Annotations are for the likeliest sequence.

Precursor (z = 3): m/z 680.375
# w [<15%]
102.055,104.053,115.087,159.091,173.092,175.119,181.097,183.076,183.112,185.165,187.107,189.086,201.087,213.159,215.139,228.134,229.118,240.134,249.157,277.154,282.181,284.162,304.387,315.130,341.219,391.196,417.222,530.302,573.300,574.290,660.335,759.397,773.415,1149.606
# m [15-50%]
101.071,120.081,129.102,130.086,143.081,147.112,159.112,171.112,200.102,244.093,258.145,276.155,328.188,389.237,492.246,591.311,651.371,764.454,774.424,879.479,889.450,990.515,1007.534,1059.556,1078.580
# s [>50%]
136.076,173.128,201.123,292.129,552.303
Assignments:
147.112,y1
276.155,y2
389.237,y3
552.303,y4
651.371,y5
764.454,y6
879.479,y7
1007.534,y8
1078.580,y9
1149.606,y10
774.424,y14++
201.123,b2
492.246,b4
591.311,b5
129.102,y1-H2O
130.086,y1-NH3
258.145,y2-H2O
990.515,y8-NH3
183.112,b2-H2O
573.300,b5-H2O
574.290,b5-NH3
773.415,b7-H2O
173.128,a2
115.087,internal AA-CO
143.081,internal AA
159.112,internal SV-CO
171.112,internal VA
185.165,internal VL-CO
187.107,internal SV
200.102,internal AQ
213.159,internal VL
228.134,internal QV
229.118,internal DL
244.093,internal QD
249.157,internal LY-CO
277.154,internal LY
292.129,internal YQ
315.130,internal AQD
328.188,internal DLV
341.219,internal QVL
391.196,internal YQV
101.071,imm Q
102.055,imm E
136.076,imm Y
Top hit: SLYQVLSVAAQDLVYLEK
Confidence in the match: 0.99
PTMs: none; Formula: C94H151N21O29; Share of listed intensity explained: 80%; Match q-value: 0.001; Residues whose order the peaks leave open: S1-L2, Y3-Q4, L6-V8

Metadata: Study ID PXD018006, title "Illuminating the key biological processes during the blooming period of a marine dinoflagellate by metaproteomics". Derived from Prorocentrum donghaiense. Sample conditions: material: cells (field phytoplankton); setting: coastal sea, dinoflagellate bloom area; extract: tryptic peptides, high-pH reversed-phase fraction. The protease here was trypsin. The mass spectrometer used was Q Exactive HF, with HCD as the fragmentation method.